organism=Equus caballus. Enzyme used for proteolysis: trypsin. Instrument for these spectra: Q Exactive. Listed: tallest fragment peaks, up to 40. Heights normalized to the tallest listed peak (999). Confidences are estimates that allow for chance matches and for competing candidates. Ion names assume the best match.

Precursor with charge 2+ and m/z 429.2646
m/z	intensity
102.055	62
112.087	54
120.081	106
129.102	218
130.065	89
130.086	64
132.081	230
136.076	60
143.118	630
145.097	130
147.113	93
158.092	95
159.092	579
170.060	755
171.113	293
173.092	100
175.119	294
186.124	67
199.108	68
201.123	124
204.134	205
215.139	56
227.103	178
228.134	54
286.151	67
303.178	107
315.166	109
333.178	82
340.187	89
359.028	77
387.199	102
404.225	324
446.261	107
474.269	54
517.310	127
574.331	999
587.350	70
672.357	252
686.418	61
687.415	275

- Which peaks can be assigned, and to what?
  imm. R-NH3 at 112.087, a2 at 143.118, y1-NH3 at 158.092, b2 at 171.113, y1 at 175.119, internal-LT at 215.139, y2-NH3 at 286.151, y2 at 303.178, y3-NH3 at 387.199, y3 at 404.225, y4 at 517.310, y5 at 574.331, y6 at 687.415

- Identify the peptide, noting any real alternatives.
  AVLGLTQR [0.99]

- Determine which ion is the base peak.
  It is y5 at m/z 574.331: the last 5 residues (GLTQR), charge 1+.

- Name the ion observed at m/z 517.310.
  The peak at m/z 517.310 is y4: the last 4 residues (LTQR), charge 1+.